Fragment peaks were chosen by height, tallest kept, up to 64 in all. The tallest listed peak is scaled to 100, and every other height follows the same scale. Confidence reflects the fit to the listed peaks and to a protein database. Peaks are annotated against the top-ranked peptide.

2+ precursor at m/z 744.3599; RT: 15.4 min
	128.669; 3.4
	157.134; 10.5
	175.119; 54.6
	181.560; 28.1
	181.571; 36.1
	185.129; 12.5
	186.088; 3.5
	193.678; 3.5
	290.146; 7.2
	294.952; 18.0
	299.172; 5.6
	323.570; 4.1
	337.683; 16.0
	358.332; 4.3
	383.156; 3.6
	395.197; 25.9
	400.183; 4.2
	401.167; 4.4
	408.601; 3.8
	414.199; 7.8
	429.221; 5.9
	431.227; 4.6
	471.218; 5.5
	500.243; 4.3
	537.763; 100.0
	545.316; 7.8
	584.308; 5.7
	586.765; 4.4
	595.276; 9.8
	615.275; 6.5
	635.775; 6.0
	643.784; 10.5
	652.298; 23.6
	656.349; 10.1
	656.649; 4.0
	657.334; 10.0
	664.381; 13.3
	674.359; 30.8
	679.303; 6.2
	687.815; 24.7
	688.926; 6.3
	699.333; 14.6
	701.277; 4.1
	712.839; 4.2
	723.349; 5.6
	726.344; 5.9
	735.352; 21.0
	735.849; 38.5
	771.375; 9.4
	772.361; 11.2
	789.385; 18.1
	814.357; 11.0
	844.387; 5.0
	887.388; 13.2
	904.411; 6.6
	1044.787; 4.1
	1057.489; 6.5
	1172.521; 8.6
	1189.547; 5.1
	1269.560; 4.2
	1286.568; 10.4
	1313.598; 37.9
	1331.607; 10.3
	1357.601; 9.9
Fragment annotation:
175.119	y1 +R
290.146	y2 +D
545.316	y4 +VR
674.359	y5 +E
789.385	y6 +D
395.197	y6²⁺
904.411	y7 +D
537.763	y8²⁺ +K[Acetyl]
1189.547	y9 +D
595.276	y9²⁺
652.298	y10²⁺ +N
687.815	y11²⁺ +A
185.129	b2 +IA
299.172	b3 +N
414.199	b4 +D
584.308	b5 +K[Acetyl]
699.333	b6 +D
814.357	b7 +D
1313.598	b11
429.221	y3-NH3
656.349	y5-H2O
657.334	y5-NH3
771.375	y6-H2O
772.361	y6-NH3
887.388	y7-NH3
1057.489	y8-NH3
1172.521	y9-NH3
586.765	y9-NH3²⁺
1286.568	y10-NH3
643.784	y10-NH3²⁺
1357.601	y11-NH3
679.303	y11-NH3²⁺
157.134	a2
735.352	prec-H2O²⁺
735.849	prec-NH3²⁺
186.088	int. AN
400.183	int. NDK[Acetyl]
401.167	int. DK[Acetyl]D
471.218	int. ANDK[Acetyl]
ID: IANDK[Acetyl]DDEVRDR, 99%
Mods: acetylation on K5; Mass error: +2.7 ppm; Matched intensity: 75%; Backbone bonds with an ion: 10 of 11; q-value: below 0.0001; Species: Saccharomyces cerevisiae; Precursor neutral mass: 1486.705 Da

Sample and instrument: The sample was obtained from Saccharomyces cerevisiae. Bead-beating lysis, reduction/alkylation, LysC digestion (or Sulfo-NHS acetylation plus trypsin for Lys variants), C18 stage-tip desalting; C18 nanoLC 95-min gradient, Orbitrap Eclipse data-dependent HCD MS/MS. Sample details: material: cells; medium: medium lacking leucine and uracil. Proteins were proteolysed with trypsin. Run on Orbitrap Eclipse, fragmented with HCD.